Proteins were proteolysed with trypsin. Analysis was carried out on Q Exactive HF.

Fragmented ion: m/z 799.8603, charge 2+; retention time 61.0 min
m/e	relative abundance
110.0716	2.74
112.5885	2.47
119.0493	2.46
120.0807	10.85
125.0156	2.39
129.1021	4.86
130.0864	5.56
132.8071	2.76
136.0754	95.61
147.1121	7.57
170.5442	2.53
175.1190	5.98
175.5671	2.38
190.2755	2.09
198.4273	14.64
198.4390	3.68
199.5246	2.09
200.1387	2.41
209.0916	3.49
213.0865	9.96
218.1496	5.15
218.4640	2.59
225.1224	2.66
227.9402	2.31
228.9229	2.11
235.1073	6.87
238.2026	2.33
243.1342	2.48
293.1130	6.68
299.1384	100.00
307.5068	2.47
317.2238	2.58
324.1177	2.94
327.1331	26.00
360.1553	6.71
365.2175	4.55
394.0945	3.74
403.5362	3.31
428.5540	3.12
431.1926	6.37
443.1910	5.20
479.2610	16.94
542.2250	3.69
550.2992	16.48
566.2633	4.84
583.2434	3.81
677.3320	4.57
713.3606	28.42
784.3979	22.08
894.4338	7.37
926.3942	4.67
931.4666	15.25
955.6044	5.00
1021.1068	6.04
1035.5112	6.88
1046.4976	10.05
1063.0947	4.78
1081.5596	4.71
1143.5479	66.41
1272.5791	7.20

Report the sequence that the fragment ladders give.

In neutral form, the 2+ precursor at m/z 799.8603 has a mass of 1597.706 Da.

Reading the y ions from the C-terminus, with water plus a proton (19.018) as the start:
y1 147.1121: +128.0943 = K
y2 218.1496: +71.0375 = A
y3 365.2175: +147.0679 = F
y4 479.2610: +114.0435 = N
y5 550.2992: +71.0382 = A
y6 713.3606: +163.0614 = Y
y7 784.3979: +71.0373 = A
y8 931.4666: +147.0687 = F
y9 1046.4976: +115.0310 = D
y10 1143.5479: +97.0503 = P
y11 1272.5791: +129.0312 = E
Beyond the last y ion, up to the whole peptide (MH+): 326.13 = a mass that would fit Y + Y

That gives [gap 326.13]EPDFAYANFAK; these steps do not settle the rest.

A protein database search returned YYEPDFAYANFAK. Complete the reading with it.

- YY: calculated 326.127, observed 326.13
The whole peptide comes to 1597.709 Da, against 1597.706 measured.

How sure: 0.99
Labelled peaks: 299.1384 (a_2) | 136.0754 (immonium Y) | 1143.5479 (y_10) | 713.3606 (y_6) | 327.1331 (b_2) | 784.3979 (y_7) | 479.2610 (y_4) | 550.2992 (y_5) | 931.4666 (y_8) | 120.0807 (immonium F) | 1046.4976 (y_9) | 213.0865 (internal PD) | 147.1121 (y_1) | 1272.5791 (y_11) | 235.1073 (internal AY) | 360.1553 (internal PDF) | 293.1130 (internal YE) | 431.1926 (internal PDFA) | 130.0864 (y_1-NH3) | 218.1496 (y_2) | 129.1021 (y_1-H2O) | 365.2175 (y_3) | 200.1387 (y_2-H2O)